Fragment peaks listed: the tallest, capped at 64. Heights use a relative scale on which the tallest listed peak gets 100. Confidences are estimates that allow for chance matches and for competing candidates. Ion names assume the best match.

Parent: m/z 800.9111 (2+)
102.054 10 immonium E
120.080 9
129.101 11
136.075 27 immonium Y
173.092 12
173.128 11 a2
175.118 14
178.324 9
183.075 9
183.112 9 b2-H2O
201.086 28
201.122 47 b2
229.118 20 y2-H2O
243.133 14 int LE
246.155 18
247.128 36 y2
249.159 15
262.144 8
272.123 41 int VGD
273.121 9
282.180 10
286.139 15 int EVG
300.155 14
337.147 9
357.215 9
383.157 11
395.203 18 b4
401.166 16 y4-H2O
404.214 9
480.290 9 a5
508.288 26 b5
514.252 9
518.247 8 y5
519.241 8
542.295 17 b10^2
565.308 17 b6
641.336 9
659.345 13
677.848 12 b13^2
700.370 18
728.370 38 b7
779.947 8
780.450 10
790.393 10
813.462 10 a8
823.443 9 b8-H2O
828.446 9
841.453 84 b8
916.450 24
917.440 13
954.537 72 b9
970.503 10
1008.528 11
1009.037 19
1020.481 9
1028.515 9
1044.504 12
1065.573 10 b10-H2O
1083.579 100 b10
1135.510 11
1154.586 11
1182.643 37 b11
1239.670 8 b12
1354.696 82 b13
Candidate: SLGHLGYLLEVGDID (confidence 99%)
PTMs: none | Elemental formula: C72H113N17O24 | Share of listed intensity explained: 65% | Residues whose order the peaks leave open: S1-L2, G3-H4, I14-D15

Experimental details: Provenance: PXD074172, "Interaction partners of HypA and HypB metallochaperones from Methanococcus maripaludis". The sample analysed here came from Methanococcus maripaludis. Conditions of this sample: material: Strep-Tactin affinity-purified protein complexes. Proteins were subjected to digestion with trypsin. The spectra were recorded on Orbitrap Fusion Lumos.